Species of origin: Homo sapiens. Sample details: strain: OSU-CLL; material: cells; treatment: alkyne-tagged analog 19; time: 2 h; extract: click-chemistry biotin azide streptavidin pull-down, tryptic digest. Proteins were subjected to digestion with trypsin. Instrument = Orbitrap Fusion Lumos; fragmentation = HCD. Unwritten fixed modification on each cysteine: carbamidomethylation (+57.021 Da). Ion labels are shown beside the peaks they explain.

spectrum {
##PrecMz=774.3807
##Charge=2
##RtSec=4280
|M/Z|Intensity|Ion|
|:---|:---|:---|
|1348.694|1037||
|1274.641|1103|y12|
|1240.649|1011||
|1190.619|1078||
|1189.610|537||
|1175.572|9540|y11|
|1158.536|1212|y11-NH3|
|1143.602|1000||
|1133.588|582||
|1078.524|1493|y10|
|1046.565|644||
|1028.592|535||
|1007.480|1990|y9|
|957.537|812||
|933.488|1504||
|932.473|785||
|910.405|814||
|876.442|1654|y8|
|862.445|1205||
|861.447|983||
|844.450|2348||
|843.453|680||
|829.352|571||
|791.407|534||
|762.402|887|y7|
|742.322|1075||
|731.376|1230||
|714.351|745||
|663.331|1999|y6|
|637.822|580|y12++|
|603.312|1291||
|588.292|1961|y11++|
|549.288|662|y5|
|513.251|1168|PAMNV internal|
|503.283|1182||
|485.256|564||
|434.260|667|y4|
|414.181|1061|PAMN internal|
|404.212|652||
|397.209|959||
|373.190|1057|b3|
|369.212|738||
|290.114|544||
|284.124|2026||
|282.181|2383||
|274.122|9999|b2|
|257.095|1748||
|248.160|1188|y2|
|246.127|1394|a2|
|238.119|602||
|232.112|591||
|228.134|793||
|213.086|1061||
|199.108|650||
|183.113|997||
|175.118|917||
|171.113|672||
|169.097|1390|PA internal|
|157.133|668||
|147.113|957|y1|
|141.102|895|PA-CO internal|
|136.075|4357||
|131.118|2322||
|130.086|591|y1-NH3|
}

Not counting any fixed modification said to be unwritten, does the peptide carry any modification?
No, none.

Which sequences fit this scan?
LCVPAMNVNDSVTK 99%

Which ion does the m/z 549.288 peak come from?
At m/z 549.288: y5, corresponding to the last 5 residues (DSVTK), charge 1+.

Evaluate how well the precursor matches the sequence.
Theory gives m/z 774.3815; the error is then -1.0 ppm.

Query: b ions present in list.
b2 and b3.

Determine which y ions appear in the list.
y1, y2, y4, y5, y6, y7, y8, y9, y10, y11 and y12.